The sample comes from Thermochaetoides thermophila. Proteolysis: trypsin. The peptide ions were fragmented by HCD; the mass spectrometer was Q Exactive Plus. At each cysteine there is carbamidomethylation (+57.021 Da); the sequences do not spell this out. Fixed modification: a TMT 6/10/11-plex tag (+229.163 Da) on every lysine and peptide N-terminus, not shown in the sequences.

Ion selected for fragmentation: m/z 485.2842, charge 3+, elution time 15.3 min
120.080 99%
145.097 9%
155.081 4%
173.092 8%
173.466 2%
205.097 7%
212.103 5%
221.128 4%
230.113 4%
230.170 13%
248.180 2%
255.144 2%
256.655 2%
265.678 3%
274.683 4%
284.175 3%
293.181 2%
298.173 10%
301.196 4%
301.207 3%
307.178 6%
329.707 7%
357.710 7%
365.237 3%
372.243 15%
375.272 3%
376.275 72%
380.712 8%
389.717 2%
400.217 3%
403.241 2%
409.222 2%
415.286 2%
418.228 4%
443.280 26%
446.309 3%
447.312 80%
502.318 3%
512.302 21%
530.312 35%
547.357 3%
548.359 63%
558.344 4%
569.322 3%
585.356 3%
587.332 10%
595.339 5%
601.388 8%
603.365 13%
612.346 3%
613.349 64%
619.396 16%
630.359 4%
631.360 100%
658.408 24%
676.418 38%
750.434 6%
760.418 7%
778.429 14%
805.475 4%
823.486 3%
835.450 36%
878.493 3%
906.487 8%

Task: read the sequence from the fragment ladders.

The precursor, m/z 485.2842 with charge state 3+, has neutral mass 1452.831 Da.

y ladder, starting at 19.018 for water plus a proton, read from the C-terminus:
y1 376.275: +357.257 = K(+229.16)
y2 447.312: +71.037 = A
y3 548.359: +101.047 = T
y4 619.396: +71.037 = A
y5 676.418: +57.022 = G
y6 823.486: +147.068 = F
Step from the final y ion to the whole peptide (MH+): 630.35 = unidentified residues

With a proton (1.007) as the starting point, the b ladder from the N-terminus reads:
b1 301.207: +300.200 = A with the terminal +229.16
b2 372.243: +71.036 = A
b3 443.280: +71.037 = A
b4 530.312: +87.032 = S
b5 631.360: +101.048 = T
b6 778.429: +147.069 = F
b7 835.450: +57.021 = G
b8 906.487: +71.037 = A
Last b ion to whole peptide (MH+, less water): 529.34 = unidentified residues

This spectrum was matched to AAASTFGATAK, which has a computed mass of 1452.834 Da.

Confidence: 99%
Labelled peaks: Imm-F (120.080), int. AT-CO (145.097), int. AT-H2O (155.081), int. AT (173.092), int. FG (205.097), int. AAS-H2O (212.103), int. AAS (230.113), tag ion (230.170), y3-H2O(2+) (265.678), y3(2+) (274.683), y4-H2O(2+) (301.196), b1 (301.207), y5-H2O(2+) (329.707), b2 (372.243), y1 (376.275), y6-H2O(2+) (403.241), a3 (415.286), b3 (443.280), y2 (447.312), a4 (502.318), b4-H2O (512.302), b4 (530.312), y3 (548.359), y4-H2O (601.388), a5 (603.365), b5-H2O (613.349), y4 (619.396), b5 (631.360), y5-H2O (658.408), y5 (676.418), a6 (750.434), b6-H2O (760.418), b6 (778.429), y6-H2O (805.475), y6 (823.486), b7 (835.450), a8 (878.493), b8 (906.487)